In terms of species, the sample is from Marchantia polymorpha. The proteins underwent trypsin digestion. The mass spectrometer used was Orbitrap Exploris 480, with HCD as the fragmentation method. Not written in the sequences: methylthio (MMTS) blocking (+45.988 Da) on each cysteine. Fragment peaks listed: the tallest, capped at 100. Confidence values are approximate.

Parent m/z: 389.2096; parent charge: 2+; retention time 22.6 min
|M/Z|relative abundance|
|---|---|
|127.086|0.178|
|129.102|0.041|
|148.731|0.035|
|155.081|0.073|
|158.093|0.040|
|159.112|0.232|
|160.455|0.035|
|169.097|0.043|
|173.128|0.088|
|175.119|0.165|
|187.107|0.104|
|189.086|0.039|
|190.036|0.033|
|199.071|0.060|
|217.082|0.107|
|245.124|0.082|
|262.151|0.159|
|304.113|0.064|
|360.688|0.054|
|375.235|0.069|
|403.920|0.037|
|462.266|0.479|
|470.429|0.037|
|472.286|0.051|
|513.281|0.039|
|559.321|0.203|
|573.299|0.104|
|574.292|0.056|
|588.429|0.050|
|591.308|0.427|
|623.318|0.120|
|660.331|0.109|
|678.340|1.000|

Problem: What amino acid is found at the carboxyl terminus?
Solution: Arginine (R)

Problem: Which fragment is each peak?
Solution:
175.119	y1+
262.151	y2+
375.235	y3+
462.266	y4+
591.308	y5+
678.340	y6+
187.107	b2+
158.093	y1-NH3+
245.124	y2-NH3+
573.299	y5-H2O+
660.331	y6-H2O+
169.097	b2-H2O+
159.112	a2+
189.086	int(SE-CO)
199.071	int(SE-H2O)
217.082	int(SE)
304.113	int(SES)

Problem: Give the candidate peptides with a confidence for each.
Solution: VSESISR
Assignment confidence: 99%
Lower-ranked matches: none in contention

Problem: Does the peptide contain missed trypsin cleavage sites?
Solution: No, none.

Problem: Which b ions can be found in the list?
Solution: b2.

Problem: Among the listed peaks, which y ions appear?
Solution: y1, y2, y3, y4, y5 and y6.

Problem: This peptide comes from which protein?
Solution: PHD-type domain-containing protein (AXG93_1847s1240, A0A176VGU7), residues 371 to 377.